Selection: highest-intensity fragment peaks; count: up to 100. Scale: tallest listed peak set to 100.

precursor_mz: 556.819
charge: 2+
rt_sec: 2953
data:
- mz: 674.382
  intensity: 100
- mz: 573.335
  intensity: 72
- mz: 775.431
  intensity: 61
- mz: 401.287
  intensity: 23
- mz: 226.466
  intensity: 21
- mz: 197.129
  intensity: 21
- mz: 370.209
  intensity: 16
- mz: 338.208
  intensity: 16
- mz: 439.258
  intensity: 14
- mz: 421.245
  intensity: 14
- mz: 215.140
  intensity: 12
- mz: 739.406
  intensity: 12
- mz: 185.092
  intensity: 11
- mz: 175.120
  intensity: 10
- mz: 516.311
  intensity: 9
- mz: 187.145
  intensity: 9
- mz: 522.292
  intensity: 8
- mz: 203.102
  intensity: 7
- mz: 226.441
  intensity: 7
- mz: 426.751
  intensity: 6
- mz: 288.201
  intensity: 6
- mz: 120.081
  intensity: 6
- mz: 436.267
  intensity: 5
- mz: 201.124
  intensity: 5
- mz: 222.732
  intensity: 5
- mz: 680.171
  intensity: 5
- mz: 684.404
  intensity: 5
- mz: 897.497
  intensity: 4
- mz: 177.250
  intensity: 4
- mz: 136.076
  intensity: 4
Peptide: (-17.03)-QILTTGDLLR
Confidence in the match: high, 99%
Modifications: cyclisation to pyroglutamate on the N-terminus | Matched intensity: 79% | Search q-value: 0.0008 | Measured neutral mass: 1111.623 Da
What each peak is: 175.120 (y1); 185.092 (int TT-H2O); 187.145 (int LT-CO); 197.129 (a2); 203.102 (int TT); 215.140 (int LT); 288.201 (y2); 338.208 (b3); 401.287 (y3); 421.245 (b4-H2O); 439.258 (b4); 516.311 (y4); 522.292 (b5-H2O); 573.335 (y5); 674.382 (y6); 775.431 (y7)

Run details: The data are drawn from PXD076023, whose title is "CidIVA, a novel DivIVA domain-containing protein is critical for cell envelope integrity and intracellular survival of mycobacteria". Sample conditions: organism: Mycobacterium smegmatis; material: cell lysate immunoprecipitate; treatment: anti-FLAG pull-down; time: 12 h growth. Peptides were produced with trypsin as the protease. These are HCD spectra acquired on orbitrap.